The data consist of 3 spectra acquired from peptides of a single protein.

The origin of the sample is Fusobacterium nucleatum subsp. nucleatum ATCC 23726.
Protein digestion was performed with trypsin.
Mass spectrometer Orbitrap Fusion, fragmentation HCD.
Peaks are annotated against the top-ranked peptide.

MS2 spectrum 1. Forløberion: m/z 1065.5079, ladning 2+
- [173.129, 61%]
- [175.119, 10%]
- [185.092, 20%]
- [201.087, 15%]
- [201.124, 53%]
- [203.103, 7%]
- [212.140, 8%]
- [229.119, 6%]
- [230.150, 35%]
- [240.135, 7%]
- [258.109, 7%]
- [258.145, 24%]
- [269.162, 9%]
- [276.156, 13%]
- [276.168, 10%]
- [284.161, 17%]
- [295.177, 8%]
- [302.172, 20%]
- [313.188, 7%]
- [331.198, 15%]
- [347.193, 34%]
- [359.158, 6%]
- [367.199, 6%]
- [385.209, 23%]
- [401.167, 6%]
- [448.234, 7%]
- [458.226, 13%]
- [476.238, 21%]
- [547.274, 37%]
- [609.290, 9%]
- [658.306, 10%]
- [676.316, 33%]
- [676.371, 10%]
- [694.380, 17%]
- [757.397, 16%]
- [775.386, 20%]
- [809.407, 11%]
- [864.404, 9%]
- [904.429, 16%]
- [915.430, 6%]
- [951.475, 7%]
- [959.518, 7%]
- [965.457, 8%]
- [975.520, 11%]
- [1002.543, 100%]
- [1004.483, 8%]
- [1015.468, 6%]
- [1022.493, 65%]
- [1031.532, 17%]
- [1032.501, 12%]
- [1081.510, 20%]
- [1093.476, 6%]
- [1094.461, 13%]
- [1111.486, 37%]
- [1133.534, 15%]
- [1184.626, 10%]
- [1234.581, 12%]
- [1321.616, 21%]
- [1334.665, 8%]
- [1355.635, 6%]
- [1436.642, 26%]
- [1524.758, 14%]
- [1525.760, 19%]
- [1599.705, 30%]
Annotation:
276.156 y2
347.193 y3
476.238 y4
547.274 y5
676.316 y6
775.386 y7
904.429 y8
1133.534 y10
1234.581 y11
1321.616 y12
1436.642 y13
1599.705 y14
864.404 y15²⁺
965.457 y17²⁺
201.124 b2
302.172 b3
694.380 b6
809.407 b7
1355.635 b12
258.145 y2-H2O
458.226 y4-H2O
658.306 y6-H2O
1015.468 y9-NH3
284.161 b3-H2O
385.209 b4-H2O
676.371 b6-H2O
1081.510 b10-NH3
173.129 a2
185.092 int(TT-H2O)
201.087 int(EA)
203.103 int(TT)
212.140 int(TK-H2O)
229.119 int(EV)
230.150 int(TK)
258.109 int(QE)
313.188 int(TTK-H2O)
331.198 int(TTK)
359.158 int(TQE)
401.167 int(EAEA)
Hits:
1. TVTTKYDSTTQEVEAEAEK [99%]

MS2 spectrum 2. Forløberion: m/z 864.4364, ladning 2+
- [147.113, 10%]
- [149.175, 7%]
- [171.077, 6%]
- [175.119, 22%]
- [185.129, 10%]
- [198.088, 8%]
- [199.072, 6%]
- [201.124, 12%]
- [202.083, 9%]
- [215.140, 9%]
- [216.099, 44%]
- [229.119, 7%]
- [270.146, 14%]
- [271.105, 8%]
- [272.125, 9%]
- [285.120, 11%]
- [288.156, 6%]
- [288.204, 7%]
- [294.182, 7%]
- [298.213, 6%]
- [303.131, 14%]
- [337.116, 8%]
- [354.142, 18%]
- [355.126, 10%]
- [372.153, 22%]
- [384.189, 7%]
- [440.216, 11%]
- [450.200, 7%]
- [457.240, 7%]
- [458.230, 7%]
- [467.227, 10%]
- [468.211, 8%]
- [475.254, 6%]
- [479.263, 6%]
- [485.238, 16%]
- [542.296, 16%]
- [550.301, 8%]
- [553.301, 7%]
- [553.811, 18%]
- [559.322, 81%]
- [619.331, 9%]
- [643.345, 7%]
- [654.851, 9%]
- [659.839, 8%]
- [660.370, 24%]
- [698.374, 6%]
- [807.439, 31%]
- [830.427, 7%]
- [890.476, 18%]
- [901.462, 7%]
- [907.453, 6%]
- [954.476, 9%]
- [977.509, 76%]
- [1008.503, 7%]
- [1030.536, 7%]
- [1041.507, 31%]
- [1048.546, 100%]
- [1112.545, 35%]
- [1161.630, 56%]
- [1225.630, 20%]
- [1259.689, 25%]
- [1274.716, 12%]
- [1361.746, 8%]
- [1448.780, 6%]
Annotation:
175.119 y1
288.204 y2
559.322 y5
660.370 y6
807.439 y7
954.476 y8
1041.507 y9
1112.545 y10
1225.630 y11
216.099 b2
303.131 b3
542.296 y5-NH3
643.345 y6-NH3
890.476 y8-CH4SO
977.509 y9-CH4SO
1048.546 y10-CH4SO
1161.630 y11-CH4SO
1274.716 y12-CH4SO
1361.746 y13-CH4SO
1448.780 y14-CH4SO
198.088 b2-H2O
199.072 b2-NH3
285.120 b3-H2O
372.153 b4-H2O
485.238 b5-H2O
270.146 int(SSL-H2O)
272.125 int(PSS)
288.156 int(SSL)
298.213 int(LLA)
Hits:
1. TNSSLLASM[+15.9949]FTPSSIR [99%]

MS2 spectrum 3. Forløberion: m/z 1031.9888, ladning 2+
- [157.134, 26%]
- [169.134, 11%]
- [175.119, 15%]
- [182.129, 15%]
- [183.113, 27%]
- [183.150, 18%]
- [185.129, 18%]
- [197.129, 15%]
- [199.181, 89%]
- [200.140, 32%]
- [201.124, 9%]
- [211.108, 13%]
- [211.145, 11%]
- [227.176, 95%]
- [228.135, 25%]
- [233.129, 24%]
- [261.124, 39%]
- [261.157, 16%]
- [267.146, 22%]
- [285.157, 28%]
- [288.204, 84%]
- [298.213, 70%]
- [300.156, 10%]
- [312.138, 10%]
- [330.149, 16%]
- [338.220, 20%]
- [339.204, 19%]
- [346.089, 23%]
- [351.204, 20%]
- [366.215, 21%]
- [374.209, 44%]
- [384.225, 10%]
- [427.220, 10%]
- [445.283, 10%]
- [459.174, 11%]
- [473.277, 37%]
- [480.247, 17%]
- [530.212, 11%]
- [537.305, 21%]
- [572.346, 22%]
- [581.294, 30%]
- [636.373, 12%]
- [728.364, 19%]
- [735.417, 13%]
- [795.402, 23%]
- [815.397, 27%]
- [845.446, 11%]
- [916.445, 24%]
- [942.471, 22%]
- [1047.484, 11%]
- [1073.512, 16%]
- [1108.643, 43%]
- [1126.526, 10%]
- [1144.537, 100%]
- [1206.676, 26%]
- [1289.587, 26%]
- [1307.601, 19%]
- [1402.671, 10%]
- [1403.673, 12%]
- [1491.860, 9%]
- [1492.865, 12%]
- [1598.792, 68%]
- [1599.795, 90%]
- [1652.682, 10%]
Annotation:
351.204 y3
480.247 y4
581.294 y5
728.364 y6
815.397 y7
916.445 y8
1047.484 y9
1144.537 y10
1307.601 y11
1652.682 y14
227.176 b2
298.213 b3
1126.526 y10-H2O
1289.587 y11-H2O
199.181 a2
300.156 int(AID)
312.138 int(PMT-H2O)
330.149 int(PMT)
346.089 int(DDD)
459.174 int(IDDD)
Hits:
1. LIAIDDDYPMTSFTEGFK [99%]

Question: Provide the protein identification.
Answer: DUF2846 domain-containing protein (HMPREF0397_0730, D5RBZ5).

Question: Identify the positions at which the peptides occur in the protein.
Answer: TNSSLLASMFTPSSIR (50-65), LIAIDDDYPMTSFTEGFK (66-83), TVTTKYDSTTQEVEAEAEK (110-128).

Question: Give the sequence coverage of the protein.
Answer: Covered residues: 53/147 (36%).